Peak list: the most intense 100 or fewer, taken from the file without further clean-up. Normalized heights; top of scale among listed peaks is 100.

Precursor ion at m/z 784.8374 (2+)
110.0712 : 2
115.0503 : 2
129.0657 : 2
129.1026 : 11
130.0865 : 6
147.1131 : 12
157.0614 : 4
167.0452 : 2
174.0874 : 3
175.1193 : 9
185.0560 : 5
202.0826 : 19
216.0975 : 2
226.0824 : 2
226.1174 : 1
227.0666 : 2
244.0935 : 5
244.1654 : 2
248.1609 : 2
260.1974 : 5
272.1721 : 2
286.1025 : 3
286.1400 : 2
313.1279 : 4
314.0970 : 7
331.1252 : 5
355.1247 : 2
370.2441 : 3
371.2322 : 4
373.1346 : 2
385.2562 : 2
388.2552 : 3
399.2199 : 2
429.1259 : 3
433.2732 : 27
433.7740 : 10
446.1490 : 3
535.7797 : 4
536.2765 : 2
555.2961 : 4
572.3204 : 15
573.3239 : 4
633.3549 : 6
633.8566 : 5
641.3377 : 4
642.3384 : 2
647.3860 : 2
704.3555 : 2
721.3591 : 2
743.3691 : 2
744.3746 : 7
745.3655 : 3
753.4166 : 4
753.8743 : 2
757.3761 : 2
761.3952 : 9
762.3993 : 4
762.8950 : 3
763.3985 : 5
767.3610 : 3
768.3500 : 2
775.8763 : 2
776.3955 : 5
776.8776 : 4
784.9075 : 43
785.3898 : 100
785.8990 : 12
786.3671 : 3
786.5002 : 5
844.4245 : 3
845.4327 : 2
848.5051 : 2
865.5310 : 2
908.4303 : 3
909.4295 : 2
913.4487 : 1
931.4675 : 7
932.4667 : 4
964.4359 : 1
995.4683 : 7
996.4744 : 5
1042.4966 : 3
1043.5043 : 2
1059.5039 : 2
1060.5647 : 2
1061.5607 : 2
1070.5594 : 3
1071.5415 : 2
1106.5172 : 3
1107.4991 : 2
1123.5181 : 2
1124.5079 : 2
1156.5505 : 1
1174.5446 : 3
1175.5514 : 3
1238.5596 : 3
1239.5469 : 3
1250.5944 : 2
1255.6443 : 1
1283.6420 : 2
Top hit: SNEDQSM(+15.99)GNW(+15.99)QIK
Chance of being right: 90%
Modifications: oxidation on M7 and oxidation on W10
Chemical formula: C63H97N19O26S
Error: +1.9 ppm
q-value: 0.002
Neutral mass: 1567.660 Da
Marked peaks: y1-H2O 129.10, y1-NH3 130.09, y1 147.11, a2 174.09, b2-NH3 185.06, b2 202.08, y2 260.20, b3-NH3 314.10, b3 331.13, int(EDQ-H2O) 355.12, y3-H2O 370.24, y3-NH3 371.23, int(EDQ) 373.13, y3 388.26, b4-NH3 429.13, b4 446.15, y4-H2O 572.32, y4-H2O isotope 573.32, y6-NH3 744.37, y6 761.40, y6 isotope 762.40, y7 908.43, y7 isotope 909.43, y8-CH4SO 931.47, y8-CH4SO isotope 932.47, y8 995.47, y8 isotope 996.47, y9 1123.52, y10-CH4SO 1174.54, y10-CH4SO isotope 1175.55, y10 1238.56

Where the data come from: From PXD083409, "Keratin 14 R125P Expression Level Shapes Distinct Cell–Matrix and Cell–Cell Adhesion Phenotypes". The analysed material came from Homo sapiens. Sample details: material: integrin adhesion complexes from keratinocytes; time: 72 h culture; extract: DTBP-crosslinked integrin adhesion complex isolation, in-gel trypsin digestion. enzyme=trypsin. Acquisition was done on Q Exactive HF.